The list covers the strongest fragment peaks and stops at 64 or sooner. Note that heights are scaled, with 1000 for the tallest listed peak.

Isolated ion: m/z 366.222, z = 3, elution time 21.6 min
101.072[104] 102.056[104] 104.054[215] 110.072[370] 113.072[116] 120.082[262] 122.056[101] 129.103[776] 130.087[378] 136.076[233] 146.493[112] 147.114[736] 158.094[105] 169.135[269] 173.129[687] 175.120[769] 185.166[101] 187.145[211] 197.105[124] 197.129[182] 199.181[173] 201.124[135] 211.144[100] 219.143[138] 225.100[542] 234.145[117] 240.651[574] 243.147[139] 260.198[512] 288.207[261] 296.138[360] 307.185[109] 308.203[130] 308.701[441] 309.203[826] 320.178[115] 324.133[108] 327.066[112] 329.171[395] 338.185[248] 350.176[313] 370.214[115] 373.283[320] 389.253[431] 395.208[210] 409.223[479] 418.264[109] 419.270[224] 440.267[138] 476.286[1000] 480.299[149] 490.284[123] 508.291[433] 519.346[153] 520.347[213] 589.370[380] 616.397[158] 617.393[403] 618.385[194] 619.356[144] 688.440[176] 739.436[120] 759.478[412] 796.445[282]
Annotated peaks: 175.120 (y1 +R) | 288.207 (y2 +I) | 389.253 (y3 +T) | 476.286 (y4 +S) | 589.370 (y5 +L) | 688.440 (y6 +V) | 759.478 (y7 +A) | 201.124 (b2 +IS) | 338.185 (b3 +H) | 409.223 (b4 +A) | 508.291 (b5 +V) | 158.094 (y1-NH3) | 490.284 (b5-H2O) | 173.129 (a2) | 480.299 (a5) | 296.138 (internal SHA) | 395.208 (internal SHAV) | 110.072 (H immonium)
Match: ISHAVLSTIR - 99%
Molecular formula: C48H85N15O14
Calculated mass: 1095.6400 Da
Share of listed intensity explained: 37%
Bond coverage: 8 of 9
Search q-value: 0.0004
Organism: Saccharomyces cerevisiae
Termini: one end was not made by the enzyme
Order taken from the database: I1-S2

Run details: organism=Saccharomyces cerevisiae. Sample details: material: mitochondria; genotype: wild type; method: Orbitrap Exploris 480, DDA positive mode. The digestion used trypsin. Fragmentation: HCD.